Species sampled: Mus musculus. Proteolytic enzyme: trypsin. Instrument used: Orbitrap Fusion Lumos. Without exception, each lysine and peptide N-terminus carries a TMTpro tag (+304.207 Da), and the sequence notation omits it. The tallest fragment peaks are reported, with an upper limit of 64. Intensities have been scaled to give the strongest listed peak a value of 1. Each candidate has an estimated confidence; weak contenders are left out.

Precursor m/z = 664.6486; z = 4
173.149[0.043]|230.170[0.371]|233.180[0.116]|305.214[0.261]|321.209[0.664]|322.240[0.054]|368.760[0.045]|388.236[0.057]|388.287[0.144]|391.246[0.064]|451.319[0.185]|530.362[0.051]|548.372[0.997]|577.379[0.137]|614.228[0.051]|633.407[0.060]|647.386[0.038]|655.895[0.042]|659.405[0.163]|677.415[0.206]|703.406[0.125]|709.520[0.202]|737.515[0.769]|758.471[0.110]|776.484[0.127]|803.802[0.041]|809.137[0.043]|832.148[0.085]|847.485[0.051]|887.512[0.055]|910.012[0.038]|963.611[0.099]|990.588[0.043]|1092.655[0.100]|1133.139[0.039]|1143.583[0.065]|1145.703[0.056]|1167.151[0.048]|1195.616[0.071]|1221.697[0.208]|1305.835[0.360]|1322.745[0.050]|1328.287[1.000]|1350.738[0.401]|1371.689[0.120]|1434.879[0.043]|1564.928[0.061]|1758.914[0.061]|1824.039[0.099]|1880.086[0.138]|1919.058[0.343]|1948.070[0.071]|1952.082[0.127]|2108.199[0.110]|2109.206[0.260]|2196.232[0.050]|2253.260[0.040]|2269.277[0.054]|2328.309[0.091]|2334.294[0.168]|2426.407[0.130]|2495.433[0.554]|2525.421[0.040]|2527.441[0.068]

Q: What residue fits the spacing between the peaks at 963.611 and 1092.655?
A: Spacing 129.044 -> glutamate (E), residue mass 129.043.

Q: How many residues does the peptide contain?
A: Its length is 12 residues.

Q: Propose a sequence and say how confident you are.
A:
* KPEEEEPKVEPK [99%]

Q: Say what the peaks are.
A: 451.319 y1, 548.372 y2, 677.415 y3, 776.484 y4, 1305.835 y6, 1434.879 y7, 1919.058 y11, 737.515 b1, 963.611 b3, 1092.655 b4, 1221.697 b5, 1350.738 b6, 1880.086 b8, 2108.199 b10, 703.406 b10+++, 530.362 y2-H2O, 659.405 y3-H2O, 758.471 y4-H2O, 709.520 a1, 1322.745 a6, 1328.287 prec++, 614.228 internal-PEEEE, 305.214 intact tag, 2109.206 b10 isotope

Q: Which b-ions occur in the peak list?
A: b1, b3, b4, b5, b6, b8 and b10.